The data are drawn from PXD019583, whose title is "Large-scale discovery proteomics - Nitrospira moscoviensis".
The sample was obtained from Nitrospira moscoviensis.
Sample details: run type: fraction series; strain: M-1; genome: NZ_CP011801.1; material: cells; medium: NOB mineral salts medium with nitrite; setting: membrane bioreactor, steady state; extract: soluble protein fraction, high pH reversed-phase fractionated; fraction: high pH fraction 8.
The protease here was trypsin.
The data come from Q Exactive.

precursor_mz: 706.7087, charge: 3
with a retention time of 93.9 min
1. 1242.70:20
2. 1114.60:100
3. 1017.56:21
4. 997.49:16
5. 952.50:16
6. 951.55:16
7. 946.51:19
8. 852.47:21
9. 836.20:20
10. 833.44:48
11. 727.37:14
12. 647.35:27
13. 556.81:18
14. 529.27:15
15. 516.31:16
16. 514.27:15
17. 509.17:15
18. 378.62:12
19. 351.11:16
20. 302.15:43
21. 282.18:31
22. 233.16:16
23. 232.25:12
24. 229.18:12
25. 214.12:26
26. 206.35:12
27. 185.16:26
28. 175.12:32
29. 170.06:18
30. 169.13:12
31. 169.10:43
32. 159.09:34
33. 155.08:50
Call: PGFLNM[Oxidation]TVKPALWMEVLR, probability 0.99
Monoisotopic mass: 2117.1166 Da | Precursor mass error: -5.8 ppm | Backbone bonds with an ion: 12 of 17 | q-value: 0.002 | Protein: Arginine--tRNA ligase (argS, A0A0K2GGE3) | Species: Nitrospira moscoviensis | Neutral mass: 2117.104 Da
Fragment assignments: 155.08 is b2, 159.09 is W immonium, 169.10 is internal-PA, 175.12 is y1, 282.18 is internal-PAL, 302.15 is b3, 516.31 is y4, 529.27 is b5, 647.35 is y5, 727.37 is b13-H2O++, 833.44 is y6, 852.47 is y14++, 946.51 is y7, 1017.56 is y8, 1114.60 is y9, 1242.70 is y10